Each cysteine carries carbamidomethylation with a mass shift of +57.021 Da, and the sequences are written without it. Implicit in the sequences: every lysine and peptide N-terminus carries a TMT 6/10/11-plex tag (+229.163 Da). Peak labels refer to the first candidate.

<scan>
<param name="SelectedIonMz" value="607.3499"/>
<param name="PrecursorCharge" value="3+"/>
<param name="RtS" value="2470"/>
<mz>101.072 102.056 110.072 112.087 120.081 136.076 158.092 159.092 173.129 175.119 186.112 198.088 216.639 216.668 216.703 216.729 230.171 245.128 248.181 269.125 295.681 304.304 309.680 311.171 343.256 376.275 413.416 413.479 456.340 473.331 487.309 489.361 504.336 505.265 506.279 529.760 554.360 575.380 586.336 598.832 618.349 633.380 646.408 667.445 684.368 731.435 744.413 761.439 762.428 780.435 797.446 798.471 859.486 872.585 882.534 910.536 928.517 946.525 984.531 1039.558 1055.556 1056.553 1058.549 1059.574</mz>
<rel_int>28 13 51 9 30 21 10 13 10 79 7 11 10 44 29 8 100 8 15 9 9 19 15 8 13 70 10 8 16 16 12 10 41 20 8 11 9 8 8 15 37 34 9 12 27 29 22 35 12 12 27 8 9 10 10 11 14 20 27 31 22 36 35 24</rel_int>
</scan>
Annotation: 376.275 = y1; 504.336 = y2; 633.380 = y3; 761.439 = y4; 505.265 = b2; 618.349 = b3; 731.435 = b4; 859.486 = b5; 946.525 = b6; 487.309 = y2-NH3; 744.413 = y4-NH3; 928.517 = b6-H2O; 101.072 = immonium Q; 102.056 = immonium E; 230.171 = cleaved tag
ID: M[Oxidation]QLLQSLQEQK
Certainty: confident, 99%
Formula: C73[13C]8H140N18[15N]2O24S
Monoisotopic mass: 1819.0279 Da
Error: -0.0 ppm
Intensity explained: 36%
Bonds covered: 9 of 10
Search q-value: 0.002
Observed mass: 1819.028 Da
Order taken from the database: M1-Q2

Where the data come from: The origin of the sample is Rattus norvegicus. The sample: material: adenohypophysis; multiplexed conditions: negative control and GnRH (gonadorelin) treated. Cleavage enzyme: trypsin. Fragmentation was carried out by HCD, with Q Exactive HF as the instrument.